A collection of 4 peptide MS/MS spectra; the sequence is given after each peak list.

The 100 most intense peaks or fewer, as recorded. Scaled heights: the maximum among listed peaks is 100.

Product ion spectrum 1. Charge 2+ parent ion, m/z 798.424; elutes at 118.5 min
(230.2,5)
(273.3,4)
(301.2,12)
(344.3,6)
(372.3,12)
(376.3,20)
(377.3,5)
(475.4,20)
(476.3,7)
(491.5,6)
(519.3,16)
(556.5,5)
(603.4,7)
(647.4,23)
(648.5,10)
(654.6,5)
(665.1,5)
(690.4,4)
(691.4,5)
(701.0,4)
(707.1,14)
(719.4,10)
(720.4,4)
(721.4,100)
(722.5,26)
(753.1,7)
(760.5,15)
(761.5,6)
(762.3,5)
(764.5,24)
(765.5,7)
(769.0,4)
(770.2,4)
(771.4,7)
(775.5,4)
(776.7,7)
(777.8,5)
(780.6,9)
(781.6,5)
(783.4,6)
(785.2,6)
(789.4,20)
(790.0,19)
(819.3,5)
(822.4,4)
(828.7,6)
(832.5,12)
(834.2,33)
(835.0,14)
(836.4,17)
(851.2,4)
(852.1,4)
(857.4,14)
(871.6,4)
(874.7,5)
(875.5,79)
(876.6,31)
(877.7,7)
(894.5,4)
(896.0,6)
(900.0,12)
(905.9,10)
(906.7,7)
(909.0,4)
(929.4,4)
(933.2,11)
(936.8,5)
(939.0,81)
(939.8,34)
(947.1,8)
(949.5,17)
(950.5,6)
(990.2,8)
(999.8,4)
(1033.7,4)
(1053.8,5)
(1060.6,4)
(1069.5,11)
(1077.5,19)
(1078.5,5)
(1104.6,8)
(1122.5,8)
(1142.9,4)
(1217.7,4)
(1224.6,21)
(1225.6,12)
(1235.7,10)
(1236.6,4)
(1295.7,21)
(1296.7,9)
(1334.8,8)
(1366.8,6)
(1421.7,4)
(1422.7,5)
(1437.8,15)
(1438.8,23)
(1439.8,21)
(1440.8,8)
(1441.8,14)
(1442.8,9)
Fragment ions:
ion	m/z
y6+	721.4
y7+	836.4
y8+	949.5
y8++	475.4
y9+	1077.5
y10+	1224.6
y11+	1295.7
b1+	301.2
b2+	372.3
b3+	519.3
b4+	647.4
b5+	760.5
b6+	875.5
b8+	1122.5
b9+	1235.7
b10+	1334.8
b11+	1421.7
y9-NH3+	1060.6
b8-H2O+	1104.6
b9-H2O+	1217.7
a1+	273.3
a3+	491.5
precursor-H2O++	789.4
y6+ M+1	722.5
b5+ M+1	761.5
b6+ M+1	876.6
y8+ M+1	950.5
y9+ M+1	1078.5
y10+ M+1	1225.6
b9+ M+1	1236.6
y11+ M+1	1296.7
Possible identities:
* [TMT6plex]-AAFQLDC[Carbamidomethyl]SIVSR (very strong, 99%)
Intensity explained: 45%
Backbone bonds with an ion: 10 of 11
Organism: Homo sapiens
Order not shown by the fragments: C7-S8

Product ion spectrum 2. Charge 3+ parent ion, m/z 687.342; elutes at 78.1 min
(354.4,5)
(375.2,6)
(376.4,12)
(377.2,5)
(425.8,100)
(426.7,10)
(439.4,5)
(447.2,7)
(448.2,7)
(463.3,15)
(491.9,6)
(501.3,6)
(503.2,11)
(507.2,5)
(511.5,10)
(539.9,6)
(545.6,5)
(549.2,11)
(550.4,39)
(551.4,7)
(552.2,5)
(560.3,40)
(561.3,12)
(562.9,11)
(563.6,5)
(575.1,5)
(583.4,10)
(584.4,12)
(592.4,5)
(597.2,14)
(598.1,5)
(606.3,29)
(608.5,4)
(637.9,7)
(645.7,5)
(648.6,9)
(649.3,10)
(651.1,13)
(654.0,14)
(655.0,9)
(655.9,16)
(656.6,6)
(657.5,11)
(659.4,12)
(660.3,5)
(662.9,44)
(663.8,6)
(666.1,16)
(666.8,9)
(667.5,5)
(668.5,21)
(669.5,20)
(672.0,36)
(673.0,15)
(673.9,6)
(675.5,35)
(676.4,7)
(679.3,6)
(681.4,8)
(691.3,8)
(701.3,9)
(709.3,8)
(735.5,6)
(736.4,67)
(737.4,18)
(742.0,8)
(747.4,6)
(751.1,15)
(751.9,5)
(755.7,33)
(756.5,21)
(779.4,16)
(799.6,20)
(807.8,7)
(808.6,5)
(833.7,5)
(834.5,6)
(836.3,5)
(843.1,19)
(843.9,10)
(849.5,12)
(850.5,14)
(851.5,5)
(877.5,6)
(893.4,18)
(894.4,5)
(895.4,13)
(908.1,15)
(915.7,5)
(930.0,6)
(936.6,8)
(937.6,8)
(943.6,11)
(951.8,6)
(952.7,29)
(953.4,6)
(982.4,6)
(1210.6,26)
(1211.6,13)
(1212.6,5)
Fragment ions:
ion	m/z
y1+	376.4
y2+	463.3
y3+	550.4
y4+	679.3
y5+	736.4
y6+	849.5
y7+	936.6
y8++	549.2
y9+	1210.6
b2+	501.3
b4+	735.5
b5+	850.5
b5++	425.8
b7++	562.9
b9++	662.9
b10++	691.3
b11++	755.7
b12++	799.6
b13++	843.1
b9-H2O++	654.0
a3+	560.3
b8++ or y9++	606.3
precursor-H2O+++	681.4
y3+ M+1	551.4
y5+ M+1	737.4
b5+ M+1	851.5
Possible identities:
* [TMT6plex]-RDSFDNC[Carbamidomethyl]SLGESSK[TMT6plex] (very strong, 99%)
Intensity explained: 44%
Backbone bonds with an ion: 11 of 13
Organism: Homo sapiens
Order not shown by the fragments: R1-D2, S3-F4

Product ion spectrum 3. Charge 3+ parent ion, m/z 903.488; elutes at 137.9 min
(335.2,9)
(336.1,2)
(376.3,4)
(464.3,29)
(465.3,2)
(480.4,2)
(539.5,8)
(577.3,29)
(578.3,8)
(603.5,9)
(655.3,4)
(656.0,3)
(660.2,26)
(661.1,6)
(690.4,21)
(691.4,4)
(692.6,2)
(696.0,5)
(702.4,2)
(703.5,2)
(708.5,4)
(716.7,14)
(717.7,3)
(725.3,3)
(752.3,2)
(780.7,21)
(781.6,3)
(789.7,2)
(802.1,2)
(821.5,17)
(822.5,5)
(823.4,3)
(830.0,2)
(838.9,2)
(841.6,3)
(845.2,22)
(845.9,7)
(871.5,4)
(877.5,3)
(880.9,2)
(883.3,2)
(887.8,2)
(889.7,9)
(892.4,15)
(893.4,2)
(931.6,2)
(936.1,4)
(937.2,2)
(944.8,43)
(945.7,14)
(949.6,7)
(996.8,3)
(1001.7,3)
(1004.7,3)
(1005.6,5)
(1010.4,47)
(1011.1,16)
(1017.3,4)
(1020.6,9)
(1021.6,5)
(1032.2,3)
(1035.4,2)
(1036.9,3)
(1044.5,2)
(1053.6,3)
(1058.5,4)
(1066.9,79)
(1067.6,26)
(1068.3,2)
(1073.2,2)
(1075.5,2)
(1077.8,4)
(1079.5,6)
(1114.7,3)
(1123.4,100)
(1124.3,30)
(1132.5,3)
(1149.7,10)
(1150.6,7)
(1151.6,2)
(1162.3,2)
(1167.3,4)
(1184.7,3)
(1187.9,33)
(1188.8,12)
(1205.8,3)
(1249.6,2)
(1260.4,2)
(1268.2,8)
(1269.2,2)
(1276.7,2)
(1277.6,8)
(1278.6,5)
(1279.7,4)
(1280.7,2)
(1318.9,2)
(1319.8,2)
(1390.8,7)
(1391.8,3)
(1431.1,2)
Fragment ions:
ion	m/z
y2+	335.2
y3+	464.3
y4+	577.3
y5+	690.4
y6+	821.5
y7+	892.4
y8+	1020.6
y9+	1149.7
y10+	1277.6
y11+	1390.8
y11++	696.0
b2+	480.4
b4+	708.5
b6+	949.6
b7+	1077.8
b8+	1205.8
b8++	603.5
b9+	1318.9
b9++	660.2
b10++	716.7
b11++	780.7
b12++	845.2
b15++	1010.4
b16++	1066.9
b17++	1123.4
b18++	1187.9
b6-H2O+	931.6
b14++ or y15++	944.8
y3+ M+1	465.3
y4+ M+1	578.3
y5+ M+1	691.4
y6+ M+1	822.5
y7+ M+1	893.4
y8+ M+1	1021.6
y9+ M+1	1150.6
y10+ M+1	1278.6
b9+ M+1	1319.8
y11+ M+1	1391.8
Possible identities:
* [TMT6plex]-HLEVLQQQLLQEQAMLLEC[Carbamidomethyl]R (very strong, 99%)
Intensity explained: 69%
Backbone bonds with an ion: 15 of 19
Organism: Homo sapiens
Order not shown by the fragments: H1-L2, E3-V4, L5-Q6, C19-R20

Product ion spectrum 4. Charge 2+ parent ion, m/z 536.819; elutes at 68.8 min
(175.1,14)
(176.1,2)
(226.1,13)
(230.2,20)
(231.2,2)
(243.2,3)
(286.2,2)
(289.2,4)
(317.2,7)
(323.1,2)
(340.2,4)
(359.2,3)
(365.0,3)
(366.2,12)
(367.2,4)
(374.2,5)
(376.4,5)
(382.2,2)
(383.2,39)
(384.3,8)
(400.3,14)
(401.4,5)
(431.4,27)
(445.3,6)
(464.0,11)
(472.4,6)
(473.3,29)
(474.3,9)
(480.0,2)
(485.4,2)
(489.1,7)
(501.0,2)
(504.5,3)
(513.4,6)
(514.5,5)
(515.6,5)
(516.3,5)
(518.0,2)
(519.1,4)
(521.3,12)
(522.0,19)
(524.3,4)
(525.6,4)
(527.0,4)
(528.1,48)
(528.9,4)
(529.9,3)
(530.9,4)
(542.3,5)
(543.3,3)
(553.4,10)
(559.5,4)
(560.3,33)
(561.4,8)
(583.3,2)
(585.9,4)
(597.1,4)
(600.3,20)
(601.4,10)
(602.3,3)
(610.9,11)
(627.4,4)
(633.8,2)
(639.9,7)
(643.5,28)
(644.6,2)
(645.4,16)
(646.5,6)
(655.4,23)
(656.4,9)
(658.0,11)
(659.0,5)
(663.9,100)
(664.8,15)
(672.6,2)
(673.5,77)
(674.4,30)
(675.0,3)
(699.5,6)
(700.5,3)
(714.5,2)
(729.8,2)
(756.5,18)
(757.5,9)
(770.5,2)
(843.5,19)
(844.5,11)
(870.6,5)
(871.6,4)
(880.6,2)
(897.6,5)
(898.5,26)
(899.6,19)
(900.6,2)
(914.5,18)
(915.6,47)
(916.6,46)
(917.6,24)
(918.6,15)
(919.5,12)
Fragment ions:
ion	m/z
y1+	175.1
y3+	400.3
y4+	513.4
y5+	600.3
y6+	699.5
y7+	756.5
b1+	317.2
b2+	374.2
b3+	473.3
b4+	560.3
b5+	673.5
b6+	770.5
b7+	898.5
y2-NH3+	286.2
y3-H2O+	382.2
y3-NH3+	383.2
y5-NH3+	583.3
b4-H2O+	542.3
b5-H2O+	655.4
b7-H2O+	880.6
a1+	289.2
a3+	445.3
a5+	645.4
a7+	870.6
precursor-H2O++	528.1
y3-NH3+ M+1	384.3
y3+ M+1	401.4
b3+ M+1	474.3
b4+ M+1	561.4
y5+ M+1	601.4
b5-H2O+ M+1	656.4
b5+ M+1	674.4
y6+ M+1	700.5
y7+ M+1	757.5
b7+ M+1	899.6
Possible identities:
* [TMT6plex]-SGVSLPQR (very strong, 99%)
Intensity explained: 45%
Backbone bonds with an ion: 7 of 7
Organism: Homo sapiens
Order not shown by the fragments: none

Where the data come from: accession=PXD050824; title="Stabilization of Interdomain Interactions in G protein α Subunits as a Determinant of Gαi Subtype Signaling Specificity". Sample from Homo sapiens. Proximity-labeling proteomics compared the interaction partners of the closely related G protein subunits Gαi1 and Gαi2 to explain why Gαi1 engages targets such as PDZ-RhoGEF more strongly. Labeled proteins were digested on bead, multiplexed with TMT 11-plex and fractionated, so each run mixes all conditions. The peptides come from proteins digested with trypsin. Fragmentation by CID; spectra measured on Orbitrap Fusion. MS2 resolution: low (0.5 m/z tolerance).